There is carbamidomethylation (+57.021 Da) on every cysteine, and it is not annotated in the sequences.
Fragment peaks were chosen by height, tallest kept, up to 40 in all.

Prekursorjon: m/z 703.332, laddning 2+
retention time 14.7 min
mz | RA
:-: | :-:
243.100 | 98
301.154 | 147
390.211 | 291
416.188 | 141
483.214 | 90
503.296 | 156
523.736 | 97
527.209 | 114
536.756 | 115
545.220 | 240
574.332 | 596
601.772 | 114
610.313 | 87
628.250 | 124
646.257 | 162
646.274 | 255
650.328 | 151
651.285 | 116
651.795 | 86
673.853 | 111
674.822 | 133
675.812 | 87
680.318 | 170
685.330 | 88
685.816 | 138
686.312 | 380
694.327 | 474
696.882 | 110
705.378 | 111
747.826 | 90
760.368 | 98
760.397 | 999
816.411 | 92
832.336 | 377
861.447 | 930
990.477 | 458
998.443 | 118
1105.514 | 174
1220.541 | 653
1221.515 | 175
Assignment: GKDDETGEALSQR
Conf.: 99%
Elemental formula: C55H92N18O25 | Bond coverage: 9 of 12 | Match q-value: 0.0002 | Termini: one end was not made by the enzyme
Fragment annotation:
760.397,y7
861.447,y8
1220.541,y11
574.332,y5
694.327,precursor-H2O 2+
990.477,y9
832.336,b8
390.211,y3
646.274,b6
545.220,b5
1105.514,y10
503.296,y4
301.154,b3
674.822,y12 2+
998.443,b10-H2O
527.209,b5-H2O
601.772,y11-H2O 2+

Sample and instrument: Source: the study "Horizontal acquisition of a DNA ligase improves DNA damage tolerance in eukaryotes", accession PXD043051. Sample species: Adineta vaga. Recorded for this sample: material: whole animal soluble protein extract. The sample was digested using trypsin. Mass spectrometer: timsTOF Pro.